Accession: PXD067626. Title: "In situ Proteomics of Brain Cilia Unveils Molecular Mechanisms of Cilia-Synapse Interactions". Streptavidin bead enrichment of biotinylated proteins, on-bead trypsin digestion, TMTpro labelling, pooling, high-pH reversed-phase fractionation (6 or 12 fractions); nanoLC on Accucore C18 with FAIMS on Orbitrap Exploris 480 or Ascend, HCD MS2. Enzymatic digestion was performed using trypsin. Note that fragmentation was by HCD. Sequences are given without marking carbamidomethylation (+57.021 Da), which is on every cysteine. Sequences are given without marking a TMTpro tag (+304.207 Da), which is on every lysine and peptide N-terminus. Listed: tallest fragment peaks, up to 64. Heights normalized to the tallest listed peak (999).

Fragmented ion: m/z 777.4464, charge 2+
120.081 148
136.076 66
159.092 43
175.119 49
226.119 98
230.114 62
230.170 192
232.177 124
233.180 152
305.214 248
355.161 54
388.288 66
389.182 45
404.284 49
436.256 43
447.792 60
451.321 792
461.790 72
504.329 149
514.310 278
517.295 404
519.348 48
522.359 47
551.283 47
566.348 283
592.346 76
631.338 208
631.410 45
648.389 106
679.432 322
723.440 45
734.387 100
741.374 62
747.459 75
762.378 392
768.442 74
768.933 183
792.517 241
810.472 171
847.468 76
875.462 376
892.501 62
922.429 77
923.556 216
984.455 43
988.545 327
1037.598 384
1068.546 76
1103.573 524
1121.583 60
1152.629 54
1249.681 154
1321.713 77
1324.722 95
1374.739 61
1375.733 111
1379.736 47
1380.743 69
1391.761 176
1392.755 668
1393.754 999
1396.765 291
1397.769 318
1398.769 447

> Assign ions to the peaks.
y1+: 451.321
b7+: 1103.573
b2+: 517.295
b4+: 762.378
y6+: 1037.598
b5+: 875.462
b6+: 988.545
y3+: 679.432
y2+: 566.348
tag ion: 305.214
y4+: 792.517
y5+: 923.556
b3+: 631.338
precursor-NH3++: 768.933
a4+: 734.387
a5+: 847.468
precursor-H2O++: 768.442
y7+: 1152.629

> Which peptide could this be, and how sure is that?
PDNMLLDK [0.99]

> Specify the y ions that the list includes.
y1, y2, y3, y4, y5, y6 and y7.

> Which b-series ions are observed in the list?
b2, b3, b4, b5, b6 and b7.

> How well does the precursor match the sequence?
The calculated m/z is 777.4463, so the error is +0.2 ppm.